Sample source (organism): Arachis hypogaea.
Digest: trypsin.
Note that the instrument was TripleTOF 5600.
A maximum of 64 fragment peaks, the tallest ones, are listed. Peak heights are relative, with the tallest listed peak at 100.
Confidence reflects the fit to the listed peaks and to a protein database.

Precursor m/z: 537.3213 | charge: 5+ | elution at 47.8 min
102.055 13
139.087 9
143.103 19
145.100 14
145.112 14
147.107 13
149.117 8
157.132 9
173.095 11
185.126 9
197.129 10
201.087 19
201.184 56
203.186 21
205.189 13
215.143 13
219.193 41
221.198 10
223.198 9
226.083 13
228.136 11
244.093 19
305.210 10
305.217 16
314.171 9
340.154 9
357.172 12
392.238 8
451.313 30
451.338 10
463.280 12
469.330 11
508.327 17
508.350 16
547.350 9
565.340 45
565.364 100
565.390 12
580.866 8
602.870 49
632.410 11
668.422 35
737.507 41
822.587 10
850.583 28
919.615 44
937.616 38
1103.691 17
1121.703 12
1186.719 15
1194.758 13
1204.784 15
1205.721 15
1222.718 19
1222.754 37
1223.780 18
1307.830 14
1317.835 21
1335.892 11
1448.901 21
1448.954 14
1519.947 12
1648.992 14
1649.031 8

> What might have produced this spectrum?
#1 [+304.2054]-K[+304.2054]LSPSTLLAELNEIGGK[+304.2054] (confidence 99%)

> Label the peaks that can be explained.
102.055 is Imm-E, 157.132 is internal-LA-CO, 173.095 is internal-AE-CO, 185.126 is internal-LA, 201.087 is internal-AE, 226.083 is internal-NE-H2O, 228.136 is internal-LN, 244.093 is internal-NE, 305.210 is tag ion, 314.171 is internal-LAE, 357.172 is internal-ELN, 451.313 is y1, 469.330 is b3(2+), 508.350 is y2, 547.350 is y3-H2O, 565.364 is y3, 602.870 is b6-H2O(2+), 668.422 is b7(2+), 737.507 is b1, 822.587 is a2, 850.583 is b2, 919.615 is b3-H2O, 937.616 is b3, 1103.691 is b5-H2O, 1121.703 is b5, 1194.758 is a6, 1204.784 is b6-H2O, 1205.721 is b6-NH3, 1222.754 is b6, 1317.835 is b7-H2O, 1448.954 is b8, 1519.947 is b9, 1648.992 is b10

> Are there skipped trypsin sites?
The number of missed sites is 1: after K1.